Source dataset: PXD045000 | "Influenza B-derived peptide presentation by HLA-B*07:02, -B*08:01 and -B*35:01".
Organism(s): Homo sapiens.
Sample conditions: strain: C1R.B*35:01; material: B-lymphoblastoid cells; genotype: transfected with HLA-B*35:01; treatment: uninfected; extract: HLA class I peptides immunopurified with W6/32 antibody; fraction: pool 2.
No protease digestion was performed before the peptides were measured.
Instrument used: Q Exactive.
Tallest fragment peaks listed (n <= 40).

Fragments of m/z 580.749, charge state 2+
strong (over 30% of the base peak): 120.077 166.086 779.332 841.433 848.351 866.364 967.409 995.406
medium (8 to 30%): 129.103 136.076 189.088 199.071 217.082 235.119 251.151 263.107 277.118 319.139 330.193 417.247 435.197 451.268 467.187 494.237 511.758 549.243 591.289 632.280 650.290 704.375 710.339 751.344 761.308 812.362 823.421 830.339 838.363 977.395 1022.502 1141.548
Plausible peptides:
  RYDNTESEF (confidence 0.99)
Mods: none
Formula: C49H69N13O20
Bonds covered: 6 of 8
Neutral mass: 1159.483 Da
Order taken from the database: R1-D3
Fragment annotation:
779.332 b6
995.406 b8
967.409 a8
848.351 b7-H2O
166.086 y1
866.364 b7
277.118 y2-H2O
650.290 b5
217.082 internal ES
435.197 b3
838.363 a7
549.243 b4
632.280 b5-H2O
199.071 internal ES-H2O
977.395 b8-H2O
189.088 internal ES-CO
136.076 Y immonium